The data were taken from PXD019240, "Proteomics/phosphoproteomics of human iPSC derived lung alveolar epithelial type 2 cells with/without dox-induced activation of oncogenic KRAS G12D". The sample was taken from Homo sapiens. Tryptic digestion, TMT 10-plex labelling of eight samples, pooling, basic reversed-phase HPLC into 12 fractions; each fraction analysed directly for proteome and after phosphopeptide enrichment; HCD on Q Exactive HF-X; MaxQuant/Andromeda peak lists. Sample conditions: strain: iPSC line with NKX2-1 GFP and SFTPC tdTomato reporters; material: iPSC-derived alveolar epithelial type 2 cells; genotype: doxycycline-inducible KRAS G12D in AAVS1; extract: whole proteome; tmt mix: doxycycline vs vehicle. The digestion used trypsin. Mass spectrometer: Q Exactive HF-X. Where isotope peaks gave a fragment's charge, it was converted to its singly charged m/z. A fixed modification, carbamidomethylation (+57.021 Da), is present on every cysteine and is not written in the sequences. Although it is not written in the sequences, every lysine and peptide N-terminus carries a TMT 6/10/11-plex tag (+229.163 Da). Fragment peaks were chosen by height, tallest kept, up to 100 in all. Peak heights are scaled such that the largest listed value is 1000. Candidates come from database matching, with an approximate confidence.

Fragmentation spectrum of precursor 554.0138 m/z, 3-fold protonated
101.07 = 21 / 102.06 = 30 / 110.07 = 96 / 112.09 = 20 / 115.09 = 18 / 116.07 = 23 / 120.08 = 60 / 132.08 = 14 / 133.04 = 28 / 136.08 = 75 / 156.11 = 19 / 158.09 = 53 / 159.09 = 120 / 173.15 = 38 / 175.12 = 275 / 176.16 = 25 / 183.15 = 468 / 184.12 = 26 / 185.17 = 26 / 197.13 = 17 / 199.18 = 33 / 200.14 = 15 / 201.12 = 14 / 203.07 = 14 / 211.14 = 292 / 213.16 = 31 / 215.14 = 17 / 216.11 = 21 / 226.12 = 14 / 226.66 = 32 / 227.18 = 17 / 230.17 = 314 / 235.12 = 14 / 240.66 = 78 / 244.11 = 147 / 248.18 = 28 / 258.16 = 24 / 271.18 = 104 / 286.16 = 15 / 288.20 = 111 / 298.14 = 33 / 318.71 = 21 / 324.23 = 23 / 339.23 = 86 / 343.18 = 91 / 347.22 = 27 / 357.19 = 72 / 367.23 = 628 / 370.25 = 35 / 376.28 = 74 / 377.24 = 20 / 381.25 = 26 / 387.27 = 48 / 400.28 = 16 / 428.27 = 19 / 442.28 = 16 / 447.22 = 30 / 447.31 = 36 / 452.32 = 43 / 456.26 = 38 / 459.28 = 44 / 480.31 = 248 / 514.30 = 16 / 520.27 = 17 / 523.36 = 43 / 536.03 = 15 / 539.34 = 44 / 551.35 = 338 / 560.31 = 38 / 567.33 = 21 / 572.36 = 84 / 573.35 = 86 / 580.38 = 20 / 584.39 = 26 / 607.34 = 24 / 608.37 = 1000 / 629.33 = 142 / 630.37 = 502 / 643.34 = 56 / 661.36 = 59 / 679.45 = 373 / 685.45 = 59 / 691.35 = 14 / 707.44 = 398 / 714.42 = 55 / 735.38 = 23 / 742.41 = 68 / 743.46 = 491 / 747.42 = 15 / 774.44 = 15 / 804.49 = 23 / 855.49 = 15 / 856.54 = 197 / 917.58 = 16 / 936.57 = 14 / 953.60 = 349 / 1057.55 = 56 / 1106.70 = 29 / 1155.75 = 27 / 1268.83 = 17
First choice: HLAGVPLIGWVLR, 0.99
Monoisotopic mass: 1659.0187 Da
Mass error: +0.5 ppm
Intensity explained: 81%
Protein's organism: Homo sapiens
Residues the ladder does not order: none
Matched peaks:
110.07  immonium H
112.09  immonium R-NH3
158.09  y1-NH3
159.09  immonium W
175.12  y1
183.15  int. PL-CO
184.12  b1 2+
185.17  int. VL-CO
197.13  int. VP
199.18  int. LI-CO
211.14  int. PL
213.16  int. VL
216.11  int. GW-CO
227.18  int. LI
230.17  tag ion
240.66  b2 2+
244.11  int. GW
258.16  int. WV-CO
271.18  y2-NH3
286.16  int. WV
288.20  y2
324.23  int. PLI
339.23  a1
343.18  int. GWV
357.19  int. IGW
367.23  b1
370.25  y3-NH3
381.25  int. PLIG
387.27  y3
452.32  a2
456.26  int. IGWV
480.31  b2
523.36  a3
551.35  b3
567.33  int. PLIGW
573.35  y4
580.38  a4
608.37  b4
630.37  y5
679.45  a5
707.44  b5
743.46  y6
804.49  b6
856.54  y7
917.58  b7
936.57  y8-NH3
953.60  y8